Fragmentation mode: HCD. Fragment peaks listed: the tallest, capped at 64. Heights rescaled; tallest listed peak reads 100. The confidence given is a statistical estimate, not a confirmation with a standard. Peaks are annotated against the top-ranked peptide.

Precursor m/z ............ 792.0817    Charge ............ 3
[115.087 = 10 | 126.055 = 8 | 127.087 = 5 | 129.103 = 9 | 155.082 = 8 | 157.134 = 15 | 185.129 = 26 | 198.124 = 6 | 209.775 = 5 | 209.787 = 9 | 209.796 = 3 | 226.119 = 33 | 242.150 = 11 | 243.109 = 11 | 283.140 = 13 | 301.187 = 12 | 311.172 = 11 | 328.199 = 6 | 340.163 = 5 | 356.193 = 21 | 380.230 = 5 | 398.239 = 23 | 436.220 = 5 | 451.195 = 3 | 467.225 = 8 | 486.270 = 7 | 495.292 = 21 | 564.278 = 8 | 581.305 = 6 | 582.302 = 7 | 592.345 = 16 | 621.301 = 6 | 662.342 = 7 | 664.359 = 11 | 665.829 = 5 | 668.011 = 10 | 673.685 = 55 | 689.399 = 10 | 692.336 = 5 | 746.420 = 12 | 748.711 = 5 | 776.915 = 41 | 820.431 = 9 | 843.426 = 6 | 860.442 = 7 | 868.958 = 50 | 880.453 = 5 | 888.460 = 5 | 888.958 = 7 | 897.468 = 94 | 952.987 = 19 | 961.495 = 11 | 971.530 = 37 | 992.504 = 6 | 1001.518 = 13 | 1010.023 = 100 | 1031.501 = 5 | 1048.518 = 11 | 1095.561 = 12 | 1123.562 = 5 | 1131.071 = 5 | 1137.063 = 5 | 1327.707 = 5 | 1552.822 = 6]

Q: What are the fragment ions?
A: 301.187 [y3] | 398.239 [y4] | 495.292 [y5] | 592.345 [y6] | 689.399 [y7] | 746.420 [y8] | 971.530 [y10] | 486.270 [y10^2] | 1327.707 [y14] | 664.359 [y14^2] | 1552.822 [y16] | 776.915 [y16^2] | 820.431 [y17^2] | 868.958 [y18^2] | 897.468 [y19^2] | 961.495 [y20^2] | 1010.023 [y21^2] | 1095.561 [y23^2] | 1131.071 [y24^2] | 185.129 [b2] | 242.150 [b3] | 356.193 [b4] | 581.305 [b6] | 843.426 [b18^2] | 129.103 [y1-H2O] | 380.230 [y4-H2O] | 860.442 [y18-NH3^2] | 888.460 [y19-H2O^2] | 888.958 [y19-NH3^2] | 952.987 [y20-NH3^2] | 1001.518 [y21-NH3^2] | 436.220 [b5-NH3] | 564.278 [b6-NH3] | 621.301 [b7-NH3] | 157.134 [a2] | 328.199 [a4] | 127.087 [int GP-CO] | 155.082 [int GP] | 198.124 [int PQ-CO] | 226.119 [int PQ] | 243.109 [int AGN] | 283.140 [int PQG] | 340.163 [int NPQ] | 467.225 [int PQGPS] | 582.302 [int PQGGNK]

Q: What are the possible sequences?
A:
#1 IAGNPQGPSPQGGNKPQGPPPPPGK, very high, 99%

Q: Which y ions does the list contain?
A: y3, y4, y5, y6, y7, y8, y10, y14, y16, y17, y18, y19, y20, y21, y23 and y24.

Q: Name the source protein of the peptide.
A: Basic salivary proline-rich protein 1 (PRB1, P04280), residues 32 to 56.

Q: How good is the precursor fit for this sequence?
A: The m/z should be 792.0803 in theory, so the error is +1.8 ppm.

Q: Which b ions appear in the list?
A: b2, b3, b4, b6 and b18.